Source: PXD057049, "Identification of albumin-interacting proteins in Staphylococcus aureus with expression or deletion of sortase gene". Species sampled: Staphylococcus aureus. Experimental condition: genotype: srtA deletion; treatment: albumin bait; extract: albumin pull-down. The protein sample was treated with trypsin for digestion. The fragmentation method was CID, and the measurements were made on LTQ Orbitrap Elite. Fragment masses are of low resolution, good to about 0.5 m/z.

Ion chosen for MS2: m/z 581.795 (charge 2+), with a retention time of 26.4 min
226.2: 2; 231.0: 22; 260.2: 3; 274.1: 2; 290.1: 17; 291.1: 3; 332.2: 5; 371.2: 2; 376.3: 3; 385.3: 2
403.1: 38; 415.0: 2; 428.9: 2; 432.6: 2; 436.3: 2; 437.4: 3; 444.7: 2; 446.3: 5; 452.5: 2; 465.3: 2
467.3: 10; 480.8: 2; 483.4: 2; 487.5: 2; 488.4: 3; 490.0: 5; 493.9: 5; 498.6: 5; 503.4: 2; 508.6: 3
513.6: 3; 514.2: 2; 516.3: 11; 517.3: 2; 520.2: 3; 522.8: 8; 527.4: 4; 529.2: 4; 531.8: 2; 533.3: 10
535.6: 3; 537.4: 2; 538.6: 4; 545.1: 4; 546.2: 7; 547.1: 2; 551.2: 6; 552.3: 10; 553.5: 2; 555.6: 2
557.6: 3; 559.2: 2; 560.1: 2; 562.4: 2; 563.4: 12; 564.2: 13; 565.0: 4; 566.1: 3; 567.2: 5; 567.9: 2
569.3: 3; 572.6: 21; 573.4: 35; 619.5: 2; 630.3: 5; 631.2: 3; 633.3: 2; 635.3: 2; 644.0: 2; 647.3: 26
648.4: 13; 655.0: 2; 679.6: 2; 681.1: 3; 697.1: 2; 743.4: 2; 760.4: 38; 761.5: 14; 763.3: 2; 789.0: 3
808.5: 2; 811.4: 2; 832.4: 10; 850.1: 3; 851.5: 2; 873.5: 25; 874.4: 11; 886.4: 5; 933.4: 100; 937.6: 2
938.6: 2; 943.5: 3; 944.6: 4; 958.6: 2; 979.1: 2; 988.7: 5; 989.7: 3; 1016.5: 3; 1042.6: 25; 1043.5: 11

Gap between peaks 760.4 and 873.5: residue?
Delta = 113.1; match: leucine or isoleucine (L/I) (residue mass 113.1).

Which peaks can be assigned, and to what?
260.2 is y2+ | 446.3 is y4+ | 533.3 is y5+ | 647.3 is y6+ | 760.4 is y7+ | 873.5 is y8+ | 290.1 is b2+ | 403.1 is b3+ | 516.3 is b4+ | 1016.5 is b9+ | 886.4 is b8-NH3+ | 572.6 is precursor-H2O++ | 517.3 is b4+ M+1 | 648.4 is y6+ M+1 | 761.5 is y7+ M+1 | 874.4 is y8+ M+1

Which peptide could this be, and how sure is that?
C[+71.0371]DILNSGELK [90%]

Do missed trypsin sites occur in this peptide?
None present.

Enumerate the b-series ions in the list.
b2, b3, b4 and b9.

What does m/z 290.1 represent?
mz=290.1; ion=b2+; description=the first 2 residues (CD), charge 1+

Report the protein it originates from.
Pyruvate kinase (pyk, Q99TG5), residues 144 to 153.